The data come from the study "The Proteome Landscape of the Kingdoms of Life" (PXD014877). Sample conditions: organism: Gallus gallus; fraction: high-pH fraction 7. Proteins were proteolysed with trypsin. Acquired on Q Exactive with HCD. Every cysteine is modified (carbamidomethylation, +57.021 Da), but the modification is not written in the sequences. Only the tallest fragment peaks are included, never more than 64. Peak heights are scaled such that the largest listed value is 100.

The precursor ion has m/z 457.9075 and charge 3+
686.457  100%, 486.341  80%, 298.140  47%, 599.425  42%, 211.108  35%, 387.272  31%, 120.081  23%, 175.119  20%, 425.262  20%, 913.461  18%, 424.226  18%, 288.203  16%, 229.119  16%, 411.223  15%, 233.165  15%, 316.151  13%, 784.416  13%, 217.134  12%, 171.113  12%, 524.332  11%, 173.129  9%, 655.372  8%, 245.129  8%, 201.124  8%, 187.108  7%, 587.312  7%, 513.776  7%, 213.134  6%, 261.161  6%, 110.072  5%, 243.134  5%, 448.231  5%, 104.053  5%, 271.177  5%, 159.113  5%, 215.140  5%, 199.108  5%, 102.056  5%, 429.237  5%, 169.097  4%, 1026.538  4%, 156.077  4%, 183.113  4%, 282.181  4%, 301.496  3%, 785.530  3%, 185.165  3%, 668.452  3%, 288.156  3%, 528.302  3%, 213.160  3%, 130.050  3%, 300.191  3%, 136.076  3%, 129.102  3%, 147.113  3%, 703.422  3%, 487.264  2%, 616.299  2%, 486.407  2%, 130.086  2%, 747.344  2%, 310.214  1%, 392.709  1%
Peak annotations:
* 175.12 = y(1)
* 288.20 = y(2)
* 425.26 = y(3)
* 213.13 = y(3)^2+
* 524.33 = y(4)
* 655.37 = y(5)
* 784.42 = y(6)
* 392.71 = y(6)^2+
* 913.46 = y(7)
* 1026.54 = y(8)
* 513.78 = y(8)^2+
* 587.31 = y(9)^2+
* 424.23 = y(10)^3+
* 199.11 = b(2)
* 271.18 = y(2)-NH3
* 448.23 = y(7)-H2O^2+
* 171.11 = a(2)
* 616.30 = internal PFLEE
* 747.34 = internal PFLEEM
* 102.06 = Imm-E
* 104.05 = Imm-M
* 110.07 = Imm-H
* 120.08 = Imm-F
Best match: TPFLEEMVHIR (confidence 0.99)
Modifications: none | Mass error: -0.7 ppm | Protein: 5'-nucleotidase domain containing 2 (NT5DC2, A0A8V1ABT7) | Location: 581-591 | Organism: Gallus gallus | Order taken from the database: none